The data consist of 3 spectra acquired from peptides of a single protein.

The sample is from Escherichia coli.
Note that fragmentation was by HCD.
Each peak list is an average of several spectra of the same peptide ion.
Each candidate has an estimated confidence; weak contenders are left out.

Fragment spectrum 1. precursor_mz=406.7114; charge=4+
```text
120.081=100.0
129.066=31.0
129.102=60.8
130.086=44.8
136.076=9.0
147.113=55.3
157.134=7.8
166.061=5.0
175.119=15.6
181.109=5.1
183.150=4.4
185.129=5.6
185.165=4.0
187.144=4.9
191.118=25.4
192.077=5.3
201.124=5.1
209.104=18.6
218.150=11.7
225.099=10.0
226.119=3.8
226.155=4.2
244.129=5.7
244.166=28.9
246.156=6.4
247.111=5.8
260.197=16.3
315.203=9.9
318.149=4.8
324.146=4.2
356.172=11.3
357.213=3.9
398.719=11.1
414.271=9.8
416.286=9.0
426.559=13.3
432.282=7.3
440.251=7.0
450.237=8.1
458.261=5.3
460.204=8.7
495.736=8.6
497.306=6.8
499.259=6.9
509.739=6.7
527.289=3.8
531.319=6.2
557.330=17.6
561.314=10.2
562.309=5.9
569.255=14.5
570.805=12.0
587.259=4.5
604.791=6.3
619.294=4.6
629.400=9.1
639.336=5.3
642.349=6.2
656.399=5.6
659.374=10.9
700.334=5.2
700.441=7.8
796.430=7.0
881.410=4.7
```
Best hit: GAFAHSSGIHQDGVLK
ID confidence: 0.99
What each peak is:
```text
120.081=100.0 <imm. F>
129.066=31.0 <b2>
129.102=60.8 <y1-H2O>
130.086=44.8 <y1-NH3>
136.076=9.0 <?>
147.113=55.3 <y1>
157.134=7.8 <?>
166.061=5.0 <?>
175.119=15.6 <?>
181.109=5.1 <int AH-CO>
183.150=4.4 <?>
185.129=5.6 <?>
185.165=4.0 <?>
187.144=4.9 <?>
191.118=25.4 <?>
192.077=5.3 <?>
201.124=5.1 <?>
209.104=18.6 <int AH>
218.150=11.7 <?>
225.099=10.0 <int HS>
226.119=3.8 <?>
226.155=4.2 <?>
244.129=5.7 <?>
244.166=28.9 <?>
246.156=6.4 <?>
247.111=5.8 <?>
260.197=16.3 <y2>
315.203=9.9 <?>
318.149=4.8 <?>
324.146=4.2 <?>
356.172=11.3 <int FAH>
357.213=3.9 <?>
398.719=11.1 <y7++>
414.271=9.8 <?>
416.286=9.0 <y4>
426.559=13.3 <y12+++>
432.282=7.3 <?>
440.251=7.0 <?>
450.237=8.1 <y13+++>
458.261=5.3 <?>
460.204=8.7 <?>
495.736=8.6 <?>
497.306=6.8 <?>
499.259=6.9 <y14+++>
509.739=6.7 <?>
527.289=3.8 <y10++>
531.319=6.2 <y5>
557.330=17.6 <?>
561.314=10.2 <?>
562.309=5.9 <?>
569.255=14.5 <?>
570.805=12.0 <y11++>
587.259=4.5 <?>
604.791=6.3 <?>
619.294=4.6 <?>
629.400=9.1 <?>
639.336=5.3 <y12++>
642.349=6.2 <y6-NH3>
656.399=5.6 <?>
659.374=10.9 <y6>
700.334=5.2 <?>
700.441=7.8 <?>
796.430=7.0 <y7>
881.410=4.7 <?>
```

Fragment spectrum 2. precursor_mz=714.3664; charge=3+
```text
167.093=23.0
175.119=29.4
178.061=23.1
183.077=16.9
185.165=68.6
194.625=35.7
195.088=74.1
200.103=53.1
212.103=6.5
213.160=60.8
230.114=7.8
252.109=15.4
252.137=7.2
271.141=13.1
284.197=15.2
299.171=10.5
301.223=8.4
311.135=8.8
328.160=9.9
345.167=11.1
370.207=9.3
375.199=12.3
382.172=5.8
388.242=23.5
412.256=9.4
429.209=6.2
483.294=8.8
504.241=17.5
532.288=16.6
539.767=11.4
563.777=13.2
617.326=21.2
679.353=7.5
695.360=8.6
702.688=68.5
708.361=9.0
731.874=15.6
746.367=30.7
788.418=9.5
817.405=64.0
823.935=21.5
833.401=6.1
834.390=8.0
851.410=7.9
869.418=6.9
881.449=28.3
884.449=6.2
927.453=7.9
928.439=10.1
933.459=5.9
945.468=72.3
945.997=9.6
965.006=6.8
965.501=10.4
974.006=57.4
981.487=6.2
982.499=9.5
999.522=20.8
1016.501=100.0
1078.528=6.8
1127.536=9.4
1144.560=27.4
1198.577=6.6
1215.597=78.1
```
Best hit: GHGKDALGQVDIVANYN(deam)GRR
ID confidence: 0.98
What each peak is:
```text
167.093=23.0 <a2>
175.119=29.4 <y1>
178.061=23.1 <?>
183.077=16.9 <?>
185.165=68.6 <?>
194.625=35.7 <y3++>
195.088=74.1 <b2>
200.103=53.1 <?>
212.103=6.5 <?>
213.160=60.8 <?>
230.114=7.8 <?>
252.109=15.4 <b3>
252.137=7.2 <y4++>
271.141=13.1 <?>
284.197=15.2 <int IVA>
299.171=10.5 <int LGQ>
301.223=8.4 <?>
311.135=8.8 <?>
328.160=9.9 <?>
345.167=11.1 <?>
370.207=9.3 <int ALGQ>
375.199=12.3 <?>
382.172=5.8 <?>
388.242=23.5 <y3>
412.256=9.4 <?>
429.209=6.2 <?>
483.294=8.8 <?>
504.241=17.5 <?>
532.288=16.6 <y9++>
539.767=11.4 <b11++>
563.777=13.2 <?>
617.326=21.2 <?>
679.353=7.5 <b7>
695.360=8.6 <y19+++>
702.688=68.5 <?>
708.361=9.0 <prec-H2O+++>
731.874=15.6 <y13++>
746.367=30.7 <?>
788.418=9.5 <y14++>
817.405=64.0 <?>
823.935=21.5 <y15++>
833.401=6.1 <?>
834.390=8.0 <y7-NH3>
851.410=7.9 <y7>
869.418=6.9 <?>
881.449=28.3 <y16++>
884.449=6.2 <?>
927.453=7.9 <?>
928.439=10.1 <?>
933.459=5.9 <y8-NH3>
945.468=72.3 <?>
945.997=9.6 <?>
965.006=6.8 <y18-H2O++>
965.501=10.4 <y18-NH3++>
974.006=57.4 <y18++>
981.487=6.2 <?>
982.499=9.5 <?>
999.522=20.8 <?>
1016.501=100.0 <?>
1078.528=6.8 <b11>
1127.536=9.4 <?>
1144.560=27.4 <?>
1198.577=6.6 <?>
1215.597=78.1 <?>
```

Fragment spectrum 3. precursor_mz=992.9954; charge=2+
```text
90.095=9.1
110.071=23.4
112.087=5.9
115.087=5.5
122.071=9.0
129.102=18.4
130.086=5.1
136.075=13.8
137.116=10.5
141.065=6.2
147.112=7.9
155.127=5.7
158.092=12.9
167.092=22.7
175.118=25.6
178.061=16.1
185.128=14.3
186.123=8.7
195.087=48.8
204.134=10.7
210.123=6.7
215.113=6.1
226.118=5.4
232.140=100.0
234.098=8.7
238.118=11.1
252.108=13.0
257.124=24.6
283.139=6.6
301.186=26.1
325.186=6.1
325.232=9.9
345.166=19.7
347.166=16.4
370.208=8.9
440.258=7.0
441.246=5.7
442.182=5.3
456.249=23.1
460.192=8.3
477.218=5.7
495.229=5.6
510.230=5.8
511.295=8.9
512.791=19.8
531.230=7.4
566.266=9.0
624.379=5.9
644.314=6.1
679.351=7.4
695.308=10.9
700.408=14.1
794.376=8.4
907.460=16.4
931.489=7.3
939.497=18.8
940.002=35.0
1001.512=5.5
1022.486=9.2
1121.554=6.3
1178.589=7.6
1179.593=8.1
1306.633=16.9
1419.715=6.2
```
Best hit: GHGKDALGQVDIVANYN(deam)GR
ID confidence: 0.99
What each peak is:
```text
90.095=9.1 <?>
110.071=23.4 <imm. H>
112.087=5.9 <imm. R-NH3>
115.087=5.5 <?>
122.071=9.0 <?>
129.102=18.4 <?>
130.086=5.1 <?>
136.075=13.8 <imm. Y>
137.116=10.5 <?>
141.065=6.2 <?>
147.112=7.9 <?>
155.127=5.7 <?>
158.092=12.9 <y1-NH3>
167.092=22.7 <a2>
175.118=25.6 <y1>
178.061=16.1 <?>
185.128=14.3 <int AL>
186.123=8.7 <int GK>
195.087=48.8 <b2>
204.134=10.7 <?>
210.123=6.7 <?>
215.113=6.1 <y2-NH3>
226.118=5.4 <?>
232.140=100.0 <y2>
234.098=8.7 <b3-H2O>
238.118=11.1 <?>
252.108=13.0 <b3>
257.124=24.6 <?>
283.139=6.6 <?>
301.186=26.1 <?>
325.186=6.1 <?>
325.232=9.9 <?>
345.166=19.7 <?>
347.166=16.4 <y3>
370.208=8.9 <int ALGQ>
440.258=7.0 <?>
441.246=5.7 <?>
442.182=5.3 <?>
456.249=23.1 <int QVDI>
460.192=8.3 <?>
477.218=5.7 <b5-H2O>
495.229=5.6 <b5>
510.230=5.8 <y4>
511.295=8.9 <?>
512.791=19.8 <?>
531.230=7.4 <?>
566.266=9.0 <b6>
624.379=5.9 <?>
644.314=6.1 <?>
679.351=7.4 <b7>
695.308=10.9 <y6>
700.408=14.1 <?>
794.376=8.4 <y7>
907.460=16.4 <y8>
931.489=7.3 <?>
939.497=18.8 <?>
940.002=35.0 <?>
1001.512=5.5 <?>
1022.486=9.2 <y9>
1121.554=6.3 <y10>
1178.589=7.6 <?>
1179.593=8.1 <?>
1306.633=16.9 <y12>
1419.715=6.2 <y13>
```

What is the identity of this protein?
2-isopropylmalate synthase (leuA, P09151).

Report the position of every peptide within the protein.
GAFAHSSGIHQDGVLK (291-306), GHGKDALGQVDIVANYNGR (455-473), GHGKDALGQVDIVANYNGRR (455-474).

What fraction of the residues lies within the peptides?
The protein has 523 residues and they cover 36 of them (7%).